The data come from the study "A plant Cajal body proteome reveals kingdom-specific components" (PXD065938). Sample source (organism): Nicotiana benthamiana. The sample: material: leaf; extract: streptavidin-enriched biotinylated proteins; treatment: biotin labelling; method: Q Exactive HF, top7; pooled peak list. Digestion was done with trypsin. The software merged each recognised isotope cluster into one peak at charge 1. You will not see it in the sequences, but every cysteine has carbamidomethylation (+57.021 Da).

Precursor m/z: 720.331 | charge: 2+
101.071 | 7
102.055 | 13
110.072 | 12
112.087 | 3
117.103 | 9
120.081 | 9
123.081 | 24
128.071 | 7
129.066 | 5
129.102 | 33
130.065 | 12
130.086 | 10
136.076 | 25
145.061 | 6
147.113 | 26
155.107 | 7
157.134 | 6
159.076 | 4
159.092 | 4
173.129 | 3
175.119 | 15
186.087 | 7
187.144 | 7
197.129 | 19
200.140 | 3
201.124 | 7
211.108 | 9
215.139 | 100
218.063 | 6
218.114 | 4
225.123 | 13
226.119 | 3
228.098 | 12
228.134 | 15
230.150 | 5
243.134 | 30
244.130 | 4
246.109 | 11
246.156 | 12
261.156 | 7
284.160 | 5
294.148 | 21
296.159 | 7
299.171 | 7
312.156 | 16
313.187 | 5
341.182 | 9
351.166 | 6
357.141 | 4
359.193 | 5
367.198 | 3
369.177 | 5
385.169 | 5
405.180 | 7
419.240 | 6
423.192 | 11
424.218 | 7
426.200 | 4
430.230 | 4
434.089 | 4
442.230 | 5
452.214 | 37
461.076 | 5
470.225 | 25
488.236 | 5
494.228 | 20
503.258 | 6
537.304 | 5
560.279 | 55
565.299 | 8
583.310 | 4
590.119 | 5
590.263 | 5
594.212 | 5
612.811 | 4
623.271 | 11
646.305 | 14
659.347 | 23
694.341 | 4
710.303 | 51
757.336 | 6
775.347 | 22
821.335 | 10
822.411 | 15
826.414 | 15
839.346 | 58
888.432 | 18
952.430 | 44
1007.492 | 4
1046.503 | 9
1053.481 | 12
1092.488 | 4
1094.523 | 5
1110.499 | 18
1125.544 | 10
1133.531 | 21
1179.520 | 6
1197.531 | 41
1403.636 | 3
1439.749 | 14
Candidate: ELSGTLESEAEM[Oxidation]K
ID confidence: 99%
Alternatives: none found
Elemental formula: C58H98N14O26S | Calculated monoisotopic mass: 1438.6497 Da | Intensity explained: 57% | Cleavages seen: 11 of 12 | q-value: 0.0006 | Precursor neutral mass: 1438.647 Da
Assigned peaks: 102.055: a1, 129.102: y1-H2O, 130.086: y1-NH3, 145.061: SG internal, 147.113: y1, 159.076: GT internal, 173.129: LS-CO internal, 201.124: LS internal, 215.139: a2, 225.123: b2-H2O, 228.098: SGT-H2O internal, 230.150: y2-CH4SO, 243.134: b2, 246.109: SGT internal, 294.148: y2, 312.156: b3-H2O, 359.193: y3-CH4SO, 369.177: b4-H2O, 405.180: y3-H2O, 423.192: y3, 430.230: y4-CH4SO, 470.225: b5-H2O, 488.236: b5, 494.228: y4, 583.310: b6-H2O, 590.263: y11-H2O++, 623.271: y5, 646.305: y6-CH4SO, 710.303: y6, 775.347: y7-CH4SO, 821.335: y7-H2O, 839.346: y7, 888.432: y8-CH4SO, 952.430: y8, 1046.503: y10-CH4SO, 1053.481: y9, 1092.488: y10-H2O, 1110.499: y10, 1133.531: y11-CH4SO, 1179.520: y11-H2O, 1197.531: y11